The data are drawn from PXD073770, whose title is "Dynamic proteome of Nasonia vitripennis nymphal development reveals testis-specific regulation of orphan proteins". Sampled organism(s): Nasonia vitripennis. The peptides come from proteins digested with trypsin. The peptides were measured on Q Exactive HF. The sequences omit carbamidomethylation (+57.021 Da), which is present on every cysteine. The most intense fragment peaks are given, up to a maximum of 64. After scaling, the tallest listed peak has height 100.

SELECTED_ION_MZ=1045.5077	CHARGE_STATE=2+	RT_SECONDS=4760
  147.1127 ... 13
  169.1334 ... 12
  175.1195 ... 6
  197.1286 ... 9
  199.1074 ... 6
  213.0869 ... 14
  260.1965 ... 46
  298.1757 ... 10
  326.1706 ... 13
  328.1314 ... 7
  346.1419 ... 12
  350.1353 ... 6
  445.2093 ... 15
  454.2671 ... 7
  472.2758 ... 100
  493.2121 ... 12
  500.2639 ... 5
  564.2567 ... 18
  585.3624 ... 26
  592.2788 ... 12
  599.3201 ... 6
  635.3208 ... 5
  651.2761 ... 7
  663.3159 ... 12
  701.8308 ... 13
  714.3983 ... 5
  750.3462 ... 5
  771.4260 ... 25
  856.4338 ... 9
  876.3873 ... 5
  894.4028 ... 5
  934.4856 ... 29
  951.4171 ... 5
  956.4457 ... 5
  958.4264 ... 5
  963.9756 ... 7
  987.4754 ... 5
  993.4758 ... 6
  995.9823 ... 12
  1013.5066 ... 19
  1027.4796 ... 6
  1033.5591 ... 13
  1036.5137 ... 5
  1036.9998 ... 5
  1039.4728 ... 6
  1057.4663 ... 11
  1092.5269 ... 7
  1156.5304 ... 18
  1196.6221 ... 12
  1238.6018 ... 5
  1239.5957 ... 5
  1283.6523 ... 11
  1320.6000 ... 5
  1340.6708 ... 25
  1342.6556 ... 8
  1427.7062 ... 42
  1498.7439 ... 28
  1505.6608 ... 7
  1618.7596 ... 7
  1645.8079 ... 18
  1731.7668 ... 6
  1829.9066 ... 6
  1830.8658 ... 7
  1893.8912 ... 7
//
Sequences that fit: {"VPTM[+15.9949]FASGSYVYGELPDLK": "secure, 99%"}
Molecular formula: C96H144N20O30S
Error: -3.3 ppm
Share of listed intensity explained: 83%
Neutral mass: 2089.001 Da
Order not shown by the fragments: P16-D17
Fragment assignments:
147.1127: y1
169.1334: a2
197.1286: b2
199.1074: internal PT
213.0869: internal PD
260.1965: y2
298.1757: b3
326.1706: internal LPD
328.1314: internal PTM[+15.9949]-H2O
346.1419: internal PTM[+15.9949]
350.1353: internal YGE
445.2093: b4
454.2671: y4-H2O
472.2758: y4
493.2121: internal PTM[+15.9949]F
585.3624: y5
592.2788: b5
599.3201: b6-CH4SO
635.3208: a6
651.2761: internal PTM[+15.9949]FAS
663.3159: b6
714.3983: y6
750.3462: b7
771.4260: y7
876.3873: b9-H2O
894.4028: b9
934.4856: y8
963.9756: y18-CH4SO++
995.9823: y18++
1013.5066: precursor-CH4SO++
1033.5591: y9
1036.5137: precursor-H2O++
1036.9998: precursor-NH3++
1057.4663: b10
1156.5304: b11
1196.6221: y10
1283.6523: y11
1340.6708: y12
1427.7062: y13
1498.7439: y14
1505.6608: b14
1618.7596: b15
1645.8079: y15
1893.8912: y17